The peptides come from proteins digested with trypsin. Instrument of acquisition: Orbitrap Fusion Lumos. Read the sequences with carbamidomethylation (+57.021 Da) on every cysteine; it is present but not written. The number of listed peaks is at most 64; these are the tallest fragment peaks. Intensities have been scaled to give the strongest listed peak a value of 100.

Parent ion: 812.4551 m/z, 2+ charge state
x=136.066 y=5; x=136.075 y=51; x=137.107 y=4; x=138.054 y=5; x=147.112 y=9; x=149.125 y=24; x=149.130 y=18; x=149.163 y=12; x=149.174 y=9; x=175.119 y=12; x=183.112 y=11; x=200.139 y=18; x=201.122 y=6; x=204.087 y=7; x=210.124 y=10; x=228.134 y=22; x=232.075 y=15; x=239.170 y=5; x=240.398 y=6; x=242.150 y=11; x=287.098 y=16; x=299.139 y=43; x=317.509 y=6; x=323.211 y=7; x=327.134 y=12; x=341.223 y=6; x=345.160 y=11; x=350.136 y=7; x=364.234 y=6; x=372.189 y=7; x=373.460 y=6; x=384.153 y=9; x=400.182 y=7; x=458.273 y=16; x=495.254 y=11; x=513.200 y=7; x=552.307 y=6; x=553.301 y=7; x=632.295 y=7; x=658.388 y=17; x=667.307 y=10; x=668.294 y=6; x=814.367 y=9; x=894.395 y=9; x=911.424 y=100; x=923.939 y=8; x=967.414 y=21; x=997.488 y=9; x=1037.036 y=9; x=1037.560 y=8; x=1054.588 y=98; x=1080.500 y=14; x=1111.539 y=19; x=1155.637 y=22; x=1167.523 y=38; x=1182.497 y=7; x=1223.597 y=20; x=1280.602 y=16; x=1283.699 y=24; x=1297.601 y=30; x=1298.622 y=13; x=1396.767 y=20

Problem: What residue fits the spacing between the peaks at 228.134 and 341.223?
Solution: Gap of 113.089 observed, consistent with residue mass 113.084 for leucine or isoleucine (L/I).

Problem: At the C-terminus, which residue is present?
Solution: Arginine (R)

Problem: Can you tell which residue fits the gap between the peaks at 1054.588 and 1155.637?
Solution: The gap comes to 101.049. The residue that fits is threonine (T), residue mass 101.048.

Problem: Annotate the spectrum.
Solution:
y1	175.119
y4	458.273
y6	658.388
y10	1054.588
y11	1155.637
y12	1283.699
y13	1396.767
b2	228.134
b3	341.223
y10-NH3	1037.560
b2-H2O	210.124
b3-H2O	323.211
b5-H2O	552.307
b5-NH3	553.301
a2	200.139

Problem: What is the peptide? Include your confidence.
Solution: QVIQTPLADSLPVSR
P(correct): 99%
Other candidates: nothing close
Likely co-fragmented peptide: YYGESLPFGDNSFK/2 at m/z 812.37, with y1 147.112, b2 327.134, b3 384.153, y4 495.254, b4 513.200, y6 667.307, y7 814.367, y8 911.424, y10 1111.539, y12 1297.601